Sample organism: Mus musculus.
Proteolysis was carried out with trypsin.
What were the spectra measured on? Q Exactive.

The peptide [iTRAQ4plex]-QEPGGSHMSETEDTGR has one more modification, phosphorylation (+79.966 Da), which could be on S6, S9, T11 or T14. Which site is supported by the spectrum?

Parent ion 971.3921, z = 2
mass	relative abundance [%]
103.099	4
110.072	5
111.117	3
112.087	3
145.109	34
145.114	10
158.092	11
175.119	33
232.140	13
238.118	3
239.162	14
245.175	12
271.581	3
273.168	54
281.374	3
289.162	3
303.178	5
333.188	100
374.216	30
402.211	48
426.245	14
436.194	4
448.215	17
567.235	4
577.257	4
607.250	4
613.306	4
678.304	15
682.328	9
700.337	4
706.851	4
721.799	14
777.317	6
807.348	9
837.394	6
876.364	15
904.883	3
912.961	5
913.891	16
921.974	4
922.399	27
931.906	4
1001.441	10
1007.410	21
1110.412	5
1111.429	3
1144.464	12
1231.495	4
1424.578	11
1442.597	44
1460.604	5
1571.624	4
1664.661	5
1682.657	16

Site assignment: S9 ([iTRAQ4plex]-QEPGGSHMS[Phospho]ETEDTGR). A modification at S9 accounts for y6 at 678.304 and y7 at 807.348, whereas one at T11 does not. The evidence from b6 at 700.337 and b7 at 837.394 fits S9 and not S6. The modification must be on S9, not on T14, to fit y3 at 333.188, y4 at 448.215 and y6 at 678.304.

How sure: almost certain
Peak annotations:
110.072	imm. H
112.087	imm. R-NH3
145.109	cleaved tag
158.092	y1-NH3
175.119	y1
232.140	y2
245.175	a1
273.168	b1
333.188	y3
374.216	a2
402.211	b2
436.194	int(PGGSH)
448.215	y4
567.235	int(PGGSHM)
577.257	y5
613.306	b5
678.304	y6
682.328	b6-H2O
700.337	b6
721.799	y14-H3PO4++
807.348	y7
837.394	b7
876.364	y8-H3PO4
922.399	precursor-H3PO4++
1007.410	y9-H3PO4
1144.464	y10-H3PO4
1231.495	y11-H3PO4
1442.597	y14-H3PO4